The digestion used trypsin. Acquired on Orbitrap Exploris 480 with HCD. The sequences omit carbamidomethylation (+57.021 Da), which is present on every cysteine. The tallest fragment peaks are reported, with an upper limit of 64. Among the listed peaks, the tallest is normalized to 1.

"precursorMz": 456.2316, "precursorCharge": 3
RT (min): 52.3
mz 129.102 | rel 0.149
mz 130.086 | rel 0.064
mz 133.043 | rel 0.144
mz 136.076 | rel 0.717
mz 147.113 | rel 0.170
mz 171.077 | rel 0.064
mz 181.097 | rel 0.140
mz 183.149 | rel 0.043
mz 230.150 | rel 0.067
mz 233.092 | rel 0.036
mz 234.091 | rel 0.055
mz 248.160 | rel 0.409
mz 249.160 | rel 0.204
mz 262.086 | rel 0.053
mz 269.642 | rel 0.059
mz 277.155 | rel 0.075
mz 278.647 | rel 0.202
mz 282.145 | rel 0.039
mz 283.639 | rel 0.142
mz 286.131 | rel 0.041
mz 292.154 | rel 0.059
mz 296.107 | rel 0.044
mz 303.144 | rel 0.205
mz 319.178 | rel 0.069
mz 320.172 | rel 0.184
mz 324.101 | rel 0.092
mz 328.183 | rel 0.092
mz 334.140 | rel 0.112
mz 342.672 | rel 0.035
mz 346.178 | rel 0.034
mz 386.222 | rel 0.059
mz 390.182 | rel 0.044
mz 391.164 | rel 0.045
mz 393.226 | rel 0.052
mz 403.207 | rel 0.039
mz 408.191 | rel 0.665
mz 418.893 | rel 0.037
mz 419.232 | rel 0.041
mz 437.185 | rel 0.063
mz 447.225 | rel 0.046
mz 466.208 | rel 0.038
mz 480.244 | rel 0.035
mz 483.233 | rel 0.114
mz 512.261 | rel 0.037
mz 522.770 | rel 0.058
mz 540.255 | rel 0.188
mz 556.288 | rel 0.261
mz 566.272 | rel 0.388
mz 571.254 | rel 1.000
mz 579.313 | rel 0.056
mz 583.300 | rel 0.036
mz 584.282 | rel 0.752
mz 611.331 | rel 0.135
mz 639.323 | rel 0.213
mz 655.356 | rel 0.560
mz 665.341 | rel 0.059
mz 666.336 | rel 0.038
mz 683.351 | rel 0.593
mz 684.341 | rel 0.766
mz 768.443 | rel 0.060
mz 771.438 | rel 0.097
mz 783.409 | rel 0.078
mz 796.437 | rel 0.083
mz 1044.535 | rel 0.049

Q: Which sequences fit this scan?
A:
1. YRYTVLYCTK	firm, 99%

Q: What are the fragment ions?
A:
571.25 y4+
684.34 y5+
584.28 b4+
136.08 imm. Y
408.19 y3+
683.35 b5+
655.36 a5+
248.16 y2+
566.27 b4-H2O+
556.29 a4+
303.14 b2-NH3+
249.16 int(LY-CO)
320.17 b2+
147.11 y1+
129.10 y1-H2O+
133.04 imm. C(cam)
283.64 b4-H2O++
483.23 b3+
324.10 int(YC)
796.44 b6+
783.41 y6+
277.16 int(LY)
230.15 y2-H2O+
130.09 y1-NH3+
437.19 int(LYC)
768.44 a6+
665.34 b5-H2O+
234.09 int(CT-CO)
262.09 int(CT)
391.16 y3-NH3+
390.18 y3-H2O+
296.11 int(YC-CO)
286.13 y4++
466.21 b3-NH3+
342.67 y5++

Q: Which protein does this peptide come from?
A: U5 small nuclear ribonucleoprotein 200 kDa helicase (LOC113505650, A0A7E5WTU0), residues 334 to 343.